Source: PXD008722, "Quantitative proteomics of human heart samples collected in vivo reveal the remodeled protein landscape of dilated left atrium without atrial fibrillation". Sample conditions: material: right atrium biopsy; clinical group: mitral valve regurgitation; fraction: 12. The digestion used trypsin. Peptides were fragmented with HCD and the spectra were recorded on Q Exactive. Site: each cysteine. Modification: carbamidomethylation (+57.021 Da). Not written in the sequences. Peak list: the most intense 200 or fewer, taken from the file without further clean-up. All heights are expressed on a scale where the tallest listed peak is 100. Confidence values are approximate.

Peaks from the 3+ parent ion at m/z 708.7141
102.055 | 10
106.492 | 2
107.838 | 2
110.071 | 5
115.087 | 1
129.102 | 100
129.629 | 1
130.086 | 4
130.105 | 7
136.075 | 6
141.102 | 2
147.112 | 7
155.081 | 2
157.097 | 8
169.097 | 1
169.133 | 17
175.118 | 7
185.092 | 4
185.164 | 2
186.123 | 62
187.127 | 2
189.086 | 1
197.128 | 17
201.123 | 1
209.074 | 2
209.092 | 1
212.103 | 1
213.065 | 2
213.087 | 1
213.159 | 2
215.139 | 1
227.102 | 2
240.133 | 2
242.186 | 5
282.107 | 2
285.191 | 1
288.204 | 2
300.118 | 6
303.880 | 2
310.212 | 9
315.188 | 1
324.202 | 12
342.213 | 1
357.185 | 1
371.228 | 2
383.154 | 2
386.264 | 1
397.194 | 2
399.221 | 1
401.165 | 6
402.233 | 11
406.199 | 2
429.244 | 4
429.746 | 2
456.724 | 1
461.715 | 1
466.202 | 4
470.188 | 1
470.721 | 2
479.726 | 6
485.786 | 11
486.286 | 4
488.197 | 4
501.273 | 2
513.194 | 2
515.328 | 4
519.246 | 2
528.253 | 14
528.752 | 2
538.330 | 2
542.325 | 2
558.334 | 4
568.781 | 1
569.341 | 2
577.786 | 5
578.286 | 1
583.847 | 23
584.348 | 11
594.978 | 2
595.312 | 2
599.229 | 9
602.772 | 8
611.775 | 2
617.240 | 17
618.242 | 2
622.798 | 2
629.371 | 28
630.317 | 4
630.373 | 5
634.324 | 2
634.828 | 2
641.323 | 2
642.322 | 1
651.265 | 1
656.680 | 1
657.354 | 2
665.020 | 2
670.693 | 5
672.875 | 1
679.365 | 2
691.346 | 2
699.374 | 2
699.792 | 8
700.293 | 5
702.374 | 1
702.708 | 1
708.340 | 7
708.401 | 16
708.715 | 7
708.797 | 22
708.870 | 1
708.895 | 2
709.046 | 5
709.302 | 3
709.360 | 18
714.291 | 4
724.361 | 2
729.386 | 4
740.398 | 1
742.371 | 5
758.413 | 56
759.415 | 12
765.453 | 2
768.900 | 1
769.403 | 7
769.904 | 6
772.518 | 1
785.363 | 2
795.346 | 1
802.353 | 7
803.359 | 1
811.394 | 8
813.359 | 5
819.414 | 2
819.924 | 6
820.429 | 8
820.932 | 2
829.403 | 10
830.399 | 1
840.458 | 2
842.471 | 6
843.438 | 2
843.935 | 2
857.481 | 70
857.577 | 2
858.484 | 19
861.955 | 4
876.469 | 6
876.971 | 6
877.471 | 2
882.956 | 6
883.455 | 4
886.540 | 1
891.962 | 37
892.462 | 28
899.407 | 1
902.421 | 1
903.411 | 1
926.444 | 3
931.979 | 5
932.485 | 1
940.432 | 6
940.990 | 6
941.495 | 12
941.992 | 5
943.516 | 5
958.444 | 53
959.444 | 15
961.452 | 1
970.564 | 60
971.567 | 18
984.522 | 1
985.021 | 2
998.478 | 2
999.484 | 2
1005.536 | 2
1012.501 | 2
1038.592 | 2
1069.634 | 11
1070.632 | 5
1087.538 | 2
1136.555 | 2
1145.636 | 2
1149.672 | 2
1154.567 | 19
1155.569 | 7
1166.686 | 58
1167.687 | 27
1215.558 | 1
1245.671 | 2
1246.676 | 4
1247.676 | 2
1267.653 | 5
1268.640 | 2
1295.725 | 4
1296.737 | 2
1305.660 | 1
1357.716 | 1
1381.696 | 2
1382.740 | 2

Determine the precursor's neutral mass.
By the relation M = (m/z − 1.00728) × 3, M is 2123.120 Da.

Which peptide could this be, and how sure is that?
  GVGKPSDTSEPVLVEARPGTK (near certain)

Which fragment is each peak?
| m/z | ion |
|---|---|
| 147.112 | y1 |
| 402.233 | y4 |
| 558.334 | y5 |
| 629.371 | y6 |
| 315.188 | y6++ |
| 758.413 | y7 |
| 857.481 | y8 |
| 429.244 | y8++ |
| 970.564 | y9 |
| 485.786 | y9++ |
| 1069.634 | y10 |
| 1166.686 | y11 |
| 583.847 | y11++ |
| 1295.725 | y12 |
| 843.438 | y16++ |
| 891.962 | y17++ |
| 984.522 | y19++ |
| 656.680 | y19+++ |
| 157.097 | b2 |
| 342.213 | b4 |
| 641.323 | b7 |
| 742.371 | b8 |
| 829.403 | b9 |
| 958.444 | b10 |
| 479.726 | b10++ |
| 528.253 | b11++ |
| 1154.567 | b12 |
| 577.786 | b12++ |
| 1267.653 | b13 |
| 634.324 | b13++ |
| 861.955 | b17++ |
| 130.086 | y1-NH3 |
| 740.398 | y7-H2O |
| 840.458 | y8-NH3 |
| 882.956 | y17-H2O++ |
| 324.202 | b4-H2O |
| 724.361 | b8-H2O |
| 811.394 | b9-H2O |
| 406.199 | b9-H2O++ |
| 940.432 | b10-H2O |
| 470.721 | b10-H2O++ |
| 519.246 | b11-H2O++ |
| 1136.555 | b12-H2O |
| 568.781 | b12-H2O++ |
| 129.102 | a2 |
| 186.123 | a3 |
| 708.715 | precursor+++ |
| 155.081 | PG internal |
| 169.133 | PV-CO internal |
| 185.092 | PS internal |
| 185.164 | VL-CO internal |
| 189.086 | TS internal |
| 197.128 | PV internal |
| 209.092 | EP-H2O internal |
| 213.159 | VL internal |
| 227.102 | EP internal |
| 282.107 | PSD-H2O internal |
| 285.191 | VGK internal |
| 300.118 | PSD internal |
| 310.212 | PVL internal |
| 357.185 | EAR internal |
| 401.165 | PSDT internal |
| 488.197 | PSDTS internal |
| 617.240 | PSDTSE internal |
| 102.055 | E immonium |
| 130.105 | a2 M+1 |
| 187.127 | a3 M+1 |
| 429.746 | y8++ M+1 |
| 486.286 | y9++ M+1 |
| 528.752 | b11++ M+1 |
| 578.286 | b12++ M+1 |
| 584.348 | y11++ M+1 |
| 618.242 | PSDTSE internal M+1 |
| 630.373 | y6 M+1 |
| 634.828 | b13++ M+1 |
| 642.322 | b7 M+1 |
| 759.415 | y7 M+1 |
| 830.399 | b9 M+1 |
| 843.935 | y16++ M+1 |
| 858.484 | y8 M+1 |
| 883.455 | y17-H2O++ M+1 |
| 892.462 | y17++ M+1 |
| 959.444 | b10 M+1 |
| 971.567 | y9 M+1 |
| 985.021 | y19++ M+1 |
| 1070.632 | y10 M+1 |
| 1155.569 | b12 M+1 |
| 1167.687 | y11 M+1 |
| 1296.737 | y12 M+1 |